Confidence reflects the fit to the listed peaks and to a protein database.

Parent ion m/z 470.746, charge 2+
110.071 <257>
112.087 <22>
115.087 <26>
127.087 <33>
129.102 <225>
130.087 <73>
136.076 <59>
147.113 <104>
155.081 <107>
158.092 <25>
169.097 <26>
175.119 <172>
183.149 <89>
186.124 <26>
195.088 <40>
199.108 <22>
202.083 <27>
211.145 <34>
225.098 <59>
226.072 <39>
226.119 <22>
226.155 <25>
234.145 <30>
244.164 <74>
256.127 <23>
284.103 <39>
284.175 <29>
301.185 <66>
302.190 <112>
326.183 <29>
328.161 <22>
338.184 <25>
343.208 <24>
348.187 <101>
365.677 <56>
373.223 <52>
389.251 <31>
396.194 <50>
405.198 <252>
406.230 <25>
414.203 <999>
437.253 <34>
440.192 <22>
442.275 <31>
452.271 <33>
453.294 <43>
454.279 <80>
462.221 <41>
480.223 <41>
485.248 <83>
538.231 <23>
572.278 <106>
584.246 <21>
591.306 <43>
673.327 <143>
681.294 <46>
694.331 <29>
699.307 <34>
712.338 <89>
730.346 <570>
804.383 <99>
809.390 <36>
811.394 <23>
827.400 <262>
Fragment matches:
414.20: y(9)^2
730.35: y(8)
827.40: y(9)
110.07: immonium H
405.20: y(9)-H2O^2
129.10: y(1)-H2O
673.33: y(7)
155.08: int. PG
572.28: y(6)
147.11: y(1)
348.19: y(4)
183.15: a(2)
712.34: y(8)-H2O
485.25: y(5)
130.09: y(1)-NH3
225.10: int. SH
365.68: y(8)^2
480.22: int. PGTSH
195.09: int. HG
809.39: y(9)-H2O
211.15: b(2)
127.09: int. PG-CO
234.15: y(2)
202.08: int. GGS
256.13: int. PGT
328.16: y(7)-H2O^2
Best hit: LPGTSHGGSK (confidence 99%)
Modified residues: none
Chemical formula: C39H65N13O14
Calculated mass: 939.4774 Da
Bonds covered: 8 of 9
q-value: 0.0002
Protein match: Structural maintenance of chromosomes flexible hinge domain-containing protein 1 (Smchd1, Q6P5D8)
Location: 733-742
Protein's organism: Mus musculus
Observed mass: 939.477 Da

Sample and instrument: Sampled organism(s): Mus musculus. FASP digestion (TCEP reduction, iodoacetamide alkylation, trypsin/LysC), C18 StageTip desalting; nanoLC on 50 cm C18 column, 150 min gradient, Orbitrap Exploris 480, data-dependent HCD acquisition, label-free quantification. Proteolysis was carried out with trypsin. Data were collected with HCD fragmentation on Orbitrap Exploris 480.